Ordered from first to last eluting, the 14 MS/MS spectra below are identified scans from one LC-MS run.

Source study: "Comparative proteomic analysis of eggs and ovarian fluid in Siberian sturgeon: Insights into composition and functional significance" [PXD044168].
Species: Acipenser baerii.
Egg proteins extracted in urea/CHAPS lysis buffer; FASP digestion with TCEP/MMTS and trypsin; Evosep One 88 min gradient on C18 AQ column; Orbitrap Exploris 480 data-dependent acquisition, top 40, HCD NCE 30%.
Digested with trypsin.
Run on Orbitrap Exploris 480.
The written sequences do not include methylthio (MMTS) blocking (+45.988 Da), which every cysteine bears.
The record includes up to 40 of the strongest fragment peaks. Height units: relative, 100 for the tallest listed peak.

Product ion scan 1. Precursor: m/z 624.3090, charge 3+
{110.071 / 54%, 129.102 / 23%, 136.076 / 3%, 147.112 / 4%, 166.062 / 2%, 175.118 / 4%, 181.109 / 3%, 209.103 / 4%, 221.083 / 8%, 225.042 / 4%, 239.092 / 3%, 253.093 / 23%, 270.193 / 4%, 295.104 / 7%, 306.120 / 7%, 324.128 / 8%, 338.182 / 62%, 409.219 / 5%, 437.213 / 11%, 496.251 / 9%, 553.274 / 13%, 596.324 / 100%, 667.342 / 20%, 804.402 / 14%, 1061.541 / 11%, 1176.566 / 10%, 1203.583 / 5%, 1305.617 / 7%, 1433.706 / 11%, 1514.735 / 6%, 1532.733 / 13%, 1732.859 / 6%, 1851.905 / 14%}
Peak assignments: 175.118 -> y1, 338.182 -> y2, 667.342 -> y5, 804.402 -> y6, 1061.541 -> y9, 1176.566 -> y10, 1305.617 -> y11, 1433.706 -> y12, 1732.859 -> y15, 253.093 -> b2, 324.128 -> b3, 437.213 -> b4, 1203.583 -> b11, 1532.733 -> b14, 306.120 -> b3-H2O, 1514.735 -> b14-H2O, 409.219 -> a4, 110.071 -> imm. H, 136.076 -> imm. Y
Leading candidate: HDAIKEN[Deamidated]GVTHTIDYR as its M+1 isotope, probability 0.90

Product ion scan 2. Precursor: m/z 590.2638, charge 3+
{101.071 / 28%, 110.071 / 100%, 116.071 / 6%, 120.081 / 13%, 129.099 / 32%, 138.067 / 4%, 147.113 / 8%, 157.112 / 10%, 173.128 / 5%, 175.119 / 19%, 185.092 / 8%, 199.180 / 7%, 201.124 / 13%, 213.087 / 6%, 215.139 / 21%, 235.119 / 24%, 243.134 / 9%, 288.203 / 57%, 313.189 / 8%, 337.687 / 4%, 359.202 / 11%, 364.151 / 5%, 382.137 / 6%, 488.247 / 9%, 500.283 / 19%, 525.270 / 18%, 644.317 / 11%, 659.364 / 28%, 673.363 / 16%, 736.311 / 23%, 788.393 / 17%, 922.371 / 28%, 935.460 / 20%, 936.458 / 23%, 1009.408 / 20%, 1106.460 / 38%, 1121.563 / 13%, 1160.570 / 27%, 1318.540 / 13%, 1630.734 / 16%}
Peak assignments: 175.119 -> y1, 288.203 -> y2, 500.283 -> y4, 736.311 -> y6, 922.371 -> y8, 1009.408 -> y9, 1106.460 -> y10, 1318.540 -> y12, 1630.734 -> y15, 235.119 -> b2, 644.317 -> b6-H2O, 185.092 -> int(PS), 213.087 -> int(PD), 313.189 -> int(PSK), 525.270 -> int(PSKPD), 110.071 -> imm. H
Leading candidate: HPSKPDPSGECSPDLR as its M+1 isotope, probability 0.99

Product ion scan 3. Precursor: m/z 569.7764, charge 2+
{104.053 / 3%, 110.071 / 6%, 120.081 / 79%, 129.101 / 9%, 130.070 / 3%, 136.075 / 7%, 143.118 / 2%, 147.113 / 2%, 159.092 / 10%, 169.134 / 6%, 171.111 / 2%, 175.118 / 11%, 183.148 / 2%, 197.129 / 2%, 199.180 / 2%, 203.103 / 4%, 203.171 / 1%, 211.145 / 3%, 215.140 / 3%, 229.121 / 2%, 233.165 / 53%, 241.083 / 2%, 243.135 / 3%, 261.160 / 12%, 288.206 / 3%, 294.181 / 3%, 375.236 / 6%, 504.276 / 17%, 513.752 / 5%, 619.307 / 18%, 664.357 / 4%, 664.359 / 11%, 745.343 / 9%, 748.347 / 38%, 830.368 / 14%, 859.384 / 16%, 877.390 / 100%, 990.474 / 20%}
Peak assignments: 175.118 -> y1, 288.206 -> y2, 375.236 -> y3, 504.276 -> y4, 619.307 -> y5, 748.347 -> y6, 877.390 -> y7, 990.474 -> y8, 261.160 -> b2, 859.384 -> y7-H2O, 233.165 -> a2, 215.140 -> int(LE-CO), 243.135 -> int(LE), 120.081 -> imm. F
Leading candidate: FLEEDESIR as its M+1 isotope, probability 0.99

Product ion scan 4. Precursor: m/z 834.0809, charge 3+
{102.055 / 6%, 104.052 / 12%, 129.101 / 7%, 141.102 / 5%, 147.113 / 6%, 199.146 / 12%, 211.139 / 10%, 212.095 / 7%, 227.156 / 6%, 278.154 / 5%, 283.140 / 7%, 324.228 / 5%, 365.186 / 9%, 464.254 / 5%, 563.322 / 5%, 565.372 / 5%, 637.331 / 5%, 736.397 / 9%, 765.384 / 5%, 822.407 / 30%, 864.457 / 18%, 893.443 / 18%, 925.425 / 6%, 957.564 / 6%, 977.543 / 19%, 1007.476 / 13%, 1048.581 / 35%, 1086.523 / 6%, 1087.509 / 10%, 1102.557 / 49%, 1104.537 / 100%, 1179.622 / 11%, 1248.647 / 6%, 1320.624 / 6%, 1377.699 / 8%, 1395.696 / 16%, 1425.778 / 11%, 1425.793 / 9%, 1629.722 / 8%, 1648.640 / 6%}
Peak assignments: 147.113 -> y1, 278.154 -> y2, 365.186 -> y3, 464.254 -> y4, 563.322 -> y5, 765.384 -> y7, 822.407 -> y8, 893.443 -> y9, 1007.476 -> y10, 1104.537 -> y11, 1320.624 -> y13, 637.331 -> b6, 736.397 -> b7, 864.457 -> b9, 977.543 -> b10, 1048.581 -> b11, 1179.622 -> b12, 1395.696 -> b14, 129.101 -> y1-H2O, 1086.523 -> y11-H2O, 1087.509 -> y11-NH3, 1248.647 -> b13-H2O, 199.146 -> int(VV), 283.140 -> int(PNA), 102.055 -> imm. E, 104.052 -> imm. M
Leading candidate: LLSGEHVGALAMSEPNAGSDVVSMK as its M+1 isotope, probability 0.99

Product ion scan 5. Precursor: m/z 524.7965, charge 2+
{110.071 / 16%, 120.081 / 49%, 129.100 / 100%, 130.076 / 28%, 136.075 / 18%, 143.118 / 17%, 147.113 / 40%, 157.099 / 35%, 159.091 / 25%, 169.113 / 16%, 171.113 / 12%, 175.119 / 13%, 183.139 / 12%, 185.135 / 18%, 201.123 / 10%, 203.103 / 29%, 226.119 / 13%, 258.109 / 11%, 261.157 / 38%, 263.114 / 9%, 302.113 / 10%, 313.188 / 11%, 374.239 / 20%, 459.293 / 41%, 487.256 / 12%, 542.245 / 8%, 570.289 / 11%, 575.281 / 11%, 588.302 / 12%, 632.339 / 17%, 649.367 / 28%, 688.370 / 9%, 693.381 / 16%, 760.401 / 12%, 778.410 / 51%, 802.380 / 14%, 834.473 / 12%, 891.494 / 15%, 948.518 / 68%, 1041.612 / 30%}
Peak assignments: 147.113 -> y1, 261.157 -> y2, 374.239 -> y3, 649.367 -> y5, 778.410 -> y6, 891.494 -> y7, 948.518 -> y8, 157.099 -> b2, 632.339 -> y5-NH3, 760.401 -> y6-H2O, 143.118 -> int(GL-CO), 171.113 -> int(GL), 258.109 -> int(EQ), 120.081 -> imm. F
Leading candidate: VGLEQFINK as its M+1 isotope, probability 0.99

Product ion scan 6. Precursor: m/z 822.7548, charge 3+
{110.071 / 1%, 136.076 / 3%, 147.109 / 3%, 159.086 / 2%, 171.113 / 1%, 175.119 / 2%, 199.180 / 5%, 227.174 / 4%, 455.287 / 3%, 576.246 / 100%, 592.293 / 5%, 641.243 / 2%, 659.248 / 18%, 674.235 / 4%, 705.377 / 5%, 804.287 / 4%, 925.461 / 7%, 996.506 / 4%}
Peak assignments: 592.293 -> y5, 705.377 -> y6, 925.461 -> y8, 996.506 -> y9, 227.174 -> b2, 455.287 -> b4, 199.180 -> a2, 136.076 -> imm. Y
Leading candidate: IIEVVQTGIEQGSDAGYLTESQK as its M+1 isotope, probability 0.90

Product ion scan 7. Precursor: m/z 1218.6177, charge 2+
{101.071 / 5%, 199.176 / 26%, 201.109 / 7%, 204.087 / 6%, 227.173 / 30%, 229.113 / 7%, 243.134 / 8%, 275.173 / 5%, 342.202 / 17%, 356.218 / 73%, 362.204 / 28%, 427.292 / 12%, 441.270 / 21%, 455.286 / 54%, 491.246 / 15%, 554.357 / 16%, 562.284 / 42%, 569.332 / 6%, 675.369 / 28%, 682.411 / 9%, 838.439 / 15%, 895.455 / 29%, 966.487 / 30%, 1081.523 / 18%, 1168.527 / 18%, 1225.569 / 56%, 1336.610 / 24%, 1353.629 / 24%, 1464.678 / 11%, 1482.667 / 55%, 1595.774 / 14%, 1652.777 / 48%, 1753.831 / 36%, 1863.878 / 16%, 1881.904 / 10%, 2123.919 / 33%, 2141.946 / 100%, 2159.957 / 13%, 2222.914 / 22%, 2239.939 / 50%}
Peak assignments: 275.173 -> y2, 362.204 -> y3, 491.246 -> y4, 562.284 -> y5, 675.369 -> y6, 838.439 -> y7, 895.455 -> y8, 966.487 -> y9, 1081.523 -> y10, 1168.527 -> y11, 1225.569 -> y12, 1353.629 -> y13, 1482.667 -> y14, 1595.774 -> y15, 1652.777 -> y16, 1753.831 -> y17, 1881.904 -> y18, 227.173 -> b2, 356.218 -> b3, 455.286 -> b4, 554.357 -> b5, 682.411 -> b6, 1336.610 -> y13-NH3, 1464.678 -> y14-H2O, 1863.878 -> y18-H2O, 427.292 -> a4, 243.134 -> int(IE), 342.202 -> int(IEV), 441.270 -> int(IEVV), 101.071 -> imm. Q
Leading candidate: IIEVVQTGIEQGSDAGYLAESQK as its M+1 isotope, probability 0.99

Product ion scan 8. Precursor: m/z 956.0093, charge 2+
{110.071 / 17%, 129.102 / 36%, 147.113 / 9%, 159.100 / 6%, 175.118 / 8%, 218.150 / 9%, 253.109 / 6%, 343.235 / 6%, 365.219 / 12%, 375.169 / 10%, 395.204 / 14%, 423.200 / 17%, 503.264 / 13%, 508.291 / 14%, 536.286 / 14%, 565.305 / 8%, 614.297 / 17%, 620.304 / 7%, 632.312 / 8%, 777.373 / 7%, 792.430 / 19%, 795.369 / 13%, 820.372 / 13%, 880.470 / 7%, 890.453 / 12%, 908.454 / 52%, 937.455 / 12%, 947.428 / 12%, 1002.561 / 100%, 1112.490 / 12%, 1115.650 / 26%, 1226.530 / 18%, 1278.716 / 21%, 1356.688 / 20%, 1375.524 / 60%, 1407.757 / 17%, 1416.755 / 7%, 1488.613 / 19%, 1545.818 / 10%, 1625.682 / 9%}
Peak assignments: 147.113 -> y1, 218.150 -> y2, 365.219 -> y3, 565.305 -> y5, 792.430 -> y8, 1002.561 -> y10, 1115.650 -> y11, 1278.716 -> y12, 1407.757 -> y13, 375.169 -> b3, 503.264 -> b4, 632.312 -> b5, 795.369 -> b6, 908.454 -> b7, 1416.755 -> b13, 1545.818 -> b14, 129.102 -> y1-H2O, 614.297 -> b5-H2O, 777.373 -> b6-H2O, 890.453 -> b7-H2O
Leading candidate: KMDKEYLPIGGLAEFAK as its M+1 isotope, probability 0.99

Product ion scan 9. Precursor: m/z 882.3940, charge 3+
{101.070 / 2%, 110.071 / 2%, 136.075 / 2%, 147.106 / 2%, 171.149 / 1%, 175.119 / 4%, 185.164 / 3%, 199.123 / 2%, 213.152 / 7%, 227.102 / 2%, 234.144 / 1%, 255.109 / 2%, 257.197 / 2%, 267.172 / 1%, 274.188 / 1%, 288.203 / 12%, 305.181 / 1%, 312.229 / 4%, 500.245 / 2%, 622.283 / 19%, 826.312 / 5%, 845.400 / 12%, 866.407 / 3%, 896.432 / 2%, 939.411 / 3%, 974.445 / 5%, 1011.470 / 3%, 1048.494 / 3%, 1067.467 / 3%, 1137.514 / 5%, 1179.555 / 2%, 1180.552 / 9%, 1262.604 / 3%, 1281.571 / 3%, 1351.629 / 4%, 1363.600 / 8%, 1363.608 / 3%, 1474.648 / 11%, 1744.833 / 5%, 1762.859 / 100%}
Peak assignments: 175.119 -> y1, 274.188 -> y2, 845.400 -> y7, 974.445 -> y8, 1137.514 -> y9, 1363.600 -> y11, 826.312 -> b7, 939.411 -> b8, 1067.467 -> b9, 1281.571 -> b11, 227.102 -> b2-NH3, 101.070 -> imm. Q, 136.075 -> imm. Y
Leading candidate: KN[Deamidated]GNYCVLQVDPEYEPDETEVR as its M+1 isotope, probability 0.85

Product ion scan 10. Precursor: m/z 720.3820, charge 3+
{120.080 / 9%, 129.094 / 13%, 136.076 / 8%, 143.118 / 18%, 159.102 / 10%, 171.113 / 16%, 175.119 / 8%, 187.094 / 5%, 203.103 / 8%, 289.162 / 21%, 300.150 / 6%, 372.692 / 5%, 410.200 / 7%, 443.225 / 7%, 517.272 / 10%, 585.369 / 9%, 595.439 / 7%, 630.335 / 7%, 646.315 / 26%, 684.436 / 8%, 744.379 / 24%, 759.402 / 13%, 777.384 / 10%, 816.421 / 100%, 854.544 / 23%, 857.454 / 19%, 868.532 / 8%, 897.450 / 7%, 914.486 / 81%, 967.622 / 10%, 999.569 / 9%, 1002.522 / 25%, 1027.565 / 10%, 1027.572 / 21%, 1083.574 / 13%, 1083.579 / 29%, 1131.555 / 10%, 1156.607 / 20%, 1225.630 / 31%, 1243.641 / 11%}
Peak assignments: 175.119 -> y1, 289.162 -> y2, 517.272 -> y4, 646.315 -> y5, 759.402 -> y6, 816.421 -> y7, 1002.522 -> y9, 1131.555 -> y10, 630.335 -> b5, 744.379 -> b6, 372.692 -> b6++, 857.454 -> b7, 914.486 -> b8, 1027.565 -> b9, 1156.607 -> b10, 1243.641 -> b11, 897.450 -> b8-NH3, 1225.630 -> b11-H2O, 999.569 -> a9, 143.118 -> int(LG-CO), 171.113 -> int(LG), 120.080 -> imm. F
Leading candidate: RPFTQNLGLESVGIELDNR as its M+1 isotope, probability 0.99

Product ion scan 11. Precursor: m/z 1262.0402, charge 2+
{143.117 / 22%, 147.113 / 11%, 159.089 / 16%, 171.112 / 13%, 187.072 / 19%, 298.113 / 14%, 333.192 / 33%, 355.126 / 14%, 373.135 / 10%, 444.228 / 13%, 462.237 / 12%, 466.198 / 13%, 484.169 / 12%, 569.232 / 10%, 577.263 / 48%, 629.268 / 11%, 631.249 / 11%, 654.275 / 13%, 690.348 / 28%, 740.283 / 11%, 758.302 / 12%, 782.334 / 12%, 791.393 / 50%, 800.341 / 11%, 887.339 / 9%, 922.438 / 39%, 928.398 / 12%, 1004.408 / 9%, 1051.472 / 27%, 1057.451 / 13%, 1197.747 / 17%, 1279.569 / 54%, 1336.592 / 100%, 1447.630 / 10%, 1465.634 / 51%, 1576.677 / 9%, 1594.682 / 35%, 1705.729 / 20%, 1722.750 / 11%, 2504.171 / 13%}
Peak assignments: 147.113 -> y1, 333.192 -> y2, 462.237 -> y3, 577.263 -> y4, 690.348 -> y5, 791.393 -> y6, 922.438 -> y7, 1051.472 -> y8, 1279.569 -> y10, 1336.592 -> y11, 1465.634 -> y12, 1594.682 -> y13, 1722.750 -> y14, 171.112 -> b2, 800.341 -> b8, 928.398 -> b9, 1057.451 -> b10, 444.228 -> y3-H2O, 1447.630 -> y12-H2O, 1576.677 -> y13-H2O, 1705.729 -> y14-NH3, 654.275 -> b7-H2O, 782.334 -> b8-H2O, 143.117 -> a2, 187.072 -> int(EG), 373.135 -> int(EGEG), 159.089 -> imm. W
Leading candidate: GIEGEGEQQEEGPMEMTLDEWK as its M+1 isotope, probability 0.99

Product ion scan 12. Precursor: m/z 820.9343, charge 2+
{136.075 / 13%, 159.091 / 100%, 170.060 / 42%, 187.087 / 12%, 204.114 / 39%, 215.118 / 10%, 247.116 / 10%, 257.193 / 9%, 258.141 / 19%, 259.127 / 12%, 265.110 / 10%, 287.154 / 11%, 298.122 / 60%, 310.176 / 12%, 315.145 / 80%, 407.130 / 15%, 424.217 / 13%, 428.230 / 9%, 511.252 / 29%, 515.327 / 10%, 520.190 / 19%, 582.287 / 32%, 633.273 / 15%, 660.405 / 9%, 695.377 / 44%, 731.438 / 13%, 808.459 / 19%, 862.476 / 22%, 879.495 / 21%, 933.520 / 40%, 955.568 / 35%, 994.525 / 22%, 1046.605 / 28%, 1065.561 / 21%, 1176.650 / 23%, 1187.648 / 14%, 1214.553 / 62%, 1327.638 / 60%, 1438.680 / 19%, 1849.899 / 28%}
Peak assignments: 660.405 -> y6, 731.438 -> y7, 862.476 -> y8, 933.520 -> y9, 1046.605 -> y10, 136.075 -> imm. Y
Leading candidate: YTAQEIAMATVTALR as its M+2 isotope, probability 0.90

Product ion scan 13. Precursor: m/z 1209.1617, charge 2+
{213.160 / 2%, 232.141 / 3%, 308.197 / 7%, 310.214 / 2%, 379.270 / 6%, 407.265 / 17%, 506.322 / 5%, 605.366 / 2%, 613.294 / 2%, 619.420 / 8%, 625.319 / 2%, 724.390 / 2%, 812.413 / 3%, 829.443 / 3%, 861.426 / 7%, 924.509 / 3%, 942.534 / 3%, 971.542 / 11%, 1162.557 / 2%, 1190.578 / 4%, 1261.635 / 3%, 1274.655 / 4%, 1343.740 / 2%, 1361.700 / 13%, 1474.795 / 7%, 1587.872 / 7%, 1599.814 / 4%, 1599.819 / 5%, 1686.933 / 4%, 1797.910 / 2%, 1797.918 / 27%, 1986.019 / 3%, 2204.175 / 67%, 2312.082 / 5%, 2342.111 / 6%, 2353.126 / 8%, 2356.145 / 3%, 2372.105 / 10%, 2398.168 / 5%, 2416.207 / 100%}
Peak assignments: 971.542 -> y9, 1274.655 -> y12, 1361.700 -> y13, 1474.795 -> y14, 1587.872 -> y15, 1686.933 -> y16, 829.443 -> b8, 942.534 -> b9, 613.294 -> b6-H2O, 812.413 -> b8-NH3, 924.509 -> b9-H2O
Leading candidate: LSSNTQVVLLSATMPADVLEVTK as its M+1 isotope, probability 0.90

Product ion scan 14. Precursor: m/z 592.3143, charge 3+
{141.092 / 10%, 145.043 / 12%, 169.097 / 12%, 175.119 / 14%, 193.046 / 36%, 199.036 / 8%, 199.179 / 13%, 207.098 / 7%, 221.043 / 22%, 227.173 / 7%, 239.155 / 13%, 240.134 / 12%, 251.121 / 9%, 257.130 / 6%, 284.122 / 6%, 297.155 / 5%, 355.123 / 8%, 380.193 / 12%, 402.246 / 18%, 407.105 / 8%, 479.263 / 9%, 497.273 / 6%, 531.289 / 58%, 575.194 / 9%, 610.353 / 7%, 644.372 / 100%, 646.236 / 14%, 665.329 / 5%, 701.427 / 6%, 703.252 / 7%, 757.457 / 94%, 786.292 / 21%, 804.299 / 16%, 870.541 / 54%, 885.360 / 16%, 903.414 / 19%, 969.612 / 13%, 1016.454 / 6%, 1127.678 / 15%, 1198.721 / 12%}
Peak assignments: 175.119 -> y1, 402.246 -> y3, 531.289 -> y4, 644.372 -> y5, 757.457 -> y6, 870.541 -> y7, 969.612 -> y8, 1127.678 -> y10, 1198.721 -> y11, 221.043 -> b2, 407.105 -> b4, 575.194 -> b6, 646.236 -> b7, 703.252 -> b8, 804.299 -> b9, 1016.454 -> b11, 786.292 -> b9-H2O, 885.360 -> b10-H2O, 193.046 -> a2, 169.097 -> int(PA), 199.179 -> int(IL-CO), 227.173 -> int(IL), 240.134 -> int(PAA), 284.122 -> int(ADP), 297.155 -> int(PAAG), 497.273 -> int(PAAGTV)
Leading candidate: ACADPAAGTVILLENLR as its M+2 isotope, probability 0.90